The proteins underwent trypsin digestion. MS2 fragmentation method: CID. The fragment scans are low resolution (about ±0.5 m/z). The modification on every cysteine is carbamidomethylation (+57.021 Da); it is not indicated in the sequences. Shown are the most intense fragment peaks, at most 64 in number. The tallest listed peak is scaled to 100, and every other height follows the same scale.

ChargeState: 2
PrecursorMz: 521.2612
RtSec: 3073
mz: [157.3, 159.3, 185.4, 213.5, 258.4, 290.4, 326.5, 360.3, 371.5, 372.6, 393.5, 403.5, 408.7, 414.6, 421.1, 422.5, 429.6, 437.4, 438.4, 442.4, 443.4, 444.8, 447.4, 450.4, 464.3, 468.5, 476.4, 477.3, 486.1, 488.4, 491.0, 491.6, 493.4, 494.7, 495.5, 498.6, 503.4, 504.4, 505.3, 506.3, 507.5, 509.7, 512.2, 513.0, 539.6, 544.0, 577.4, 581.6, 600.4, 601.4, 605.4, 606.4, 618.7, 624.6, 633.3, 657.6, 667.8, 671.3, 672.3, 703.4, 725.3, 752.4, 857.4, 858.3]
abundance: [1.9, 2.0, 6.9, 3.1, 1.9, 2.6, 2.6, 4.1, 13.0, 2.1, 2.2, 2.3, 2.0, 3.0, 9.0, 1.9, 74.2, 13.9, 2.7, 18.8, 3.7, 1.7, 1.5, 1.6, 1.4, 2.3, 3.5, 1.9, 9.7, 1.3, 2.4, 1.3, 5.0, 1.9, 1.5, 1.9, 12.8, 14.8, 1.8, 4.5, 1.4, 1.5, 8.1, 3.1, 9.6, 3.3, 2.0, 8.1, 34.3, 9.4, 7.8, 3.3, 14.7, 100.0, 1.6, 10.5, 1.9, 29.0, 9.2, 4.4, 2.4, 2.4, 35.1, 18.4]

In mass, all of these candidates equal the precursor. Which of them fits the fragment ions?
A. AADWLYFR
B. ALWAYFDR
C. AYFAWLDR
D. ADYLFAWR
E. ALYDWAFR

(B)
Matched fragment ions of the b and y series: 3 for A, 12 for B, 4 for C, 2 for D and 6 for E.

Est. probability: 99%
Peak labels: 429.6 [y6^2]; 857.4 [y6]; 600.4 [y4]; 671.3 [y5]; 442.4 [b4]; 858.3 [y6 iso1]; 437.4 [y3]; 371.5 [b3]; 486.1 [y7^2]; 601.4 [y4 iso1]; 672.3 [y5 iso1]; 512.2 [prec-H2O^2]; 605.4 [b5]; 185.4 [b2]; 443.4 [b4 iso1]; 606.4 [b5 iso1]; 438.4 [y3 iso1]; 290.4 [y2]; 752.4 [b6]; 372.6 [b3 iso1]; 159.3 [Imm-W]; 577.4 [a5]